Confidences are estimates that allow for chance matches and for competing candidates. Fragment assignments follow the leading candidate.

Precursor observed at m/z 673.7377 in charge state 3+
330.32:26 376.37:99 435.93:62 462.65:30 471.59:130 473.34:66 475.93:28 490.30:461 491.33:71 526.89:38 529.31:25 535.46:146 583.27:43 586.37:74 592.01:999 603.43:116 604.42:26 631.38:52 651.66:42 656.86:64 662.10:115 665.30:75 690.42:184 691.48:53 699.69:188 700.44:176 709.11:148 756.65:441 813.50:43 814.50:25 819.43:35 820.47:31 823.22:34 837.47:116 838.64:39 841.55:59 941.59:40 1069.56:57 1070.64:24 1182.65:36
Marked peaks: 592.01 b10++; 490.30 y2+; 756.65 b13-H2O++; 690.42 y4+; 709.11 b12++; 535.46 b9++; 471.59 b8++; 603.43 y3+; 837.47 y5+; 376.37 y1+; 665.30 b11++; 491.33 y2+ isotope; 473.34 y2-NH3+; 435.93 b7++; 1069.56 b9+; 691.48 y4+ isotope; 813.50 b6+; 941.59 b8+; 838.64 y5+ isotope; 1182.65 b10+; 819.43 y5-H2O+; 475.93 y6++; 604.42 y3+ isotope; 814.50 b6+ isotope; 1070.64 b9+ isotope
Top candidate: [+229.1629]-SLGVLNGAQLFSLNK[+229.1629] - 0.99
PTMs: a TMT 6/10/11-plex tag on the N-terminus and a TMT 6/10/11-plex tag on K15
Formula: C86[13C]8H157N21[15N]2O25
Protein match: Epidermal growth factor receptor kinase substrate 8 (EPS8, Q12929)
Residues: 746-760
Organism: Homo sapiens
Peptide ends: one end was not made by the enzyme

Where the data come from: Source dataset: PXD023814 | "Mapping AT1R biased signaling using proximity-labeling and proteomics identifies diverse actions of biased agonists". In terms of species, the sample is from Homo sapiens. Sample conditions: material: cells (streptavidin-enriched proximity-labeled proteins); genotype: doxycycline-inducible AT1R-APEX overexpression; extract: biotin-streptavidin enrichment; method: TMT multiplexed labeling, Orbitrap. Digestion: trypsin. Note that fragmentation was by CID. Fragment tolerance: 0.5 m/z.